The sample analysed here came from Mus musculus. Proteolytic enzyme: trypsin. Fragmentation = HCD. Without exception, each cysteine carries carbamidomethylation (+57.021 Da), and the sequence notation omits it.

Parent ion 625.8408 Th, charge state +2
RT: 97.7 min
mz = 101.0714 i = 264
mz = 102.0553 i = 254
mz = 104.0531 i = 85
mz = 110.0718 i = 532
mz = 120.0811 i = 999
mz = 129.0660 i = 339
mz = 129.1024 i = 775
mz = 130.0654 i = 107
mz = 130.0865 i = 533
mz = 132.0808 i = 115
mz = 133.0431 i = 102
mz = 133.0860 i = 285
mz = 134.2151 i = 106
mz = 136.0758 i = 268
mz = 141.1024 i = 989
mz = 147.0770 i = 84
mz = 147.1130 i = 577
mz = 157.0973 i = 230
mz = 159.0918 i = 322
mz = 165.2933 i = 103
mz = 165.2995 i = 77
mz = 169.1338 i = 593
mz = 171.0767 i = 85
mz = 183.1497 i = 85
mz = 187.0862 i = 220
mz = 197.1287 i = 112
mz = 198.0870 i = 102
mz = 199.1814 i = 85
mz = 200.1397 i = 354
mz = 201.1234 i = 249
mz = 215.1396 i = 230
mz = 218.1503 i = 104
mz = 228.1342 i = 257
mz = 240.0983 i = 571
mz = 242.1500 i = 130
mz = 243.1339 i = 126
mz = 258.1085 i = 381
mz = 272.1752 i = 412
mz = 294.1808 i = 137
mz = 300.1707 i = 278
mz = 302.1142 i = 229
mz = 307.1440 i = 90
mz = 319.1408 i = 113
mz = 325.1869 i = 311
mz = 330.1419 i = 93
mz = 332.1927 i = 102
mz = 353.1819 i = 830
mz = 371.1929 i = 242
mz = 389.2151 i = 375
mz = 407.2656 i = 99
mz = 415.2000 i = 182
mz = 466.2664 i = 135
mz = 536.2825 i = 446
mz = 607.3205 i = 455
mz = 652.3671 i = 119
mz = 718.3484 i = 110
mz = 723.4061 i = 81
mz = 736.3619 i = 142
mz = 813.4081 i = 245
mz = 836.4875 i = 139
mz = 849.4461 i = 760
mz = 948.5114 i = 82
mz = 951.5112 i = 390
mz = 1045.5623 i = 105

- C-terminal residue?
  K (lysine).

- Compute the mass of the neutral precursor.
  A neutral mass of 1249.667 Da follows from (m/z − 1.00728) × 2.

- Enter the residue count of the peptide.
  It contains 11 residues.

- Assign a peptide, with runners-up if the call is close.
  LWDLASGTLFK
Probability: 0.99

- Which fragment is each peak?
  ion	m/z
Imm-F	120.0811
y(1)-H2O	129.1024
y(1)-NH3	130.0865
y(1)	147.1130
Imm-W	159.0918
a(2)	272.1752
y(2)	294.1808
b(2)	300.1707
y(3)	407.2656
b(3)	415.2000
y(6)	652.3671
y(7)	723.4061
y(8)	836.4875
y(9)	951.5112

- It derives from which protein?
  TAF5-like RNA polymerase II p300/CBP-associated factor-associated factor 65 kDa subunit 5L (Taf5l, Q91WQ5), residues 494 to 504.

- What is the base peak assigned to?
  Ion Imm-F is the peak at m/z 120.0811: the immonium ion of phenylalanine.